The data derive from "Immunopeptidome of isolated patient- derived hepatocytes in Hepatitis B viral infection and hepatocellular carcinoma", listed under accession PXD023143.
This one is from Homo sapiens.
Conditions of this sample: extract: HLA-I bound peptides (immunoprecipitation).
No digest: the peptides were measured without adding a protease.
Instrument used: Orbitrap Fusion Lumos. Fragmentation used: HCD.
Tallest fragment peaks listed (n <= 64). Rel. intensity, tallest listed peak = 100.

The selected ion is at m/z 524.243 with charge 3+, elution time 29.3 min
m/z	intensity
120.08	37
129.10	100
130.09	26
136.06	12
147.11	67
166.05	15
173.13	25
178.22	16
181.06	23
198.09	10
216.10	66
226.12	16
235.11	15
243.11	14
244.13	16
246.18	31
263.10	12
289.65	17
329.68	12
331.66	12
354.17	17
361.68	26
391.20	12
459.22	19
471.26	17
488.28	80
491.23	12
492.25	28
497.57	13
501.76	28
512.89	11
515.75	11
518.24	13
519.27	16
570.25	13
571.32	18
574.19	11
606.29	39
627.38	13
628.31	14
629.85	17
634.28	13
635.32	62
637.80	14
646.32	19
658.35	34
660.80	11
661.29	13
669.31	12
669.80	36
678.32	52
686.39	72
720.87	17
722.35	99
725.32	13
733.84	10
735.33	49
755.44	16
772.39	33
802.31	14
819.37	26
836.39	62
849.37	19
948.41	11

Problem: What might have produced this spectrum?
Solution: SQKDFENSM[Oxidation]NQVK 0.99

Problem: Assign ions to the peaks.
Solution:
ion	m/z
y1-H2O	129.10
y6	722.35
y4	488.28
y1	147.11
b2	216.10
y5	635.32
y7	836.39
y11++	678.32
b6	735.33
b5	606.29
imm. F	120.08
y11-NH3++	669.80
y6-CH4SO	658.35
y7-CH4SO	772.39
y2	246.18
y6++	361.68
y1-NH3	130.09
y7-NH3	819.37
b4	459.22
b7	849.37
y11-CH4SO++	646.32
y5-CH4SO	571.32
y4-NH3	471.26
int. KD	244.13
int. DF-CO	235.11
int. NQ	243.11
p-H2O+++	518.24
y11-H2O++	669.31
int. KDF	391.20
int. DF	263.10
y6-CH4SO++	329.68
y8-NH3	948.41
y12-NH3++	733.84
b2-H2O	198.09

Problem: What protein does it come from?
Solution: Enoyl-CoA delta isomerase 2 (ECI2, O75521), residues 39 to 51.

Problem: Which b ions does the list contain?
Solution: b2, b4, b5, b6 and b7.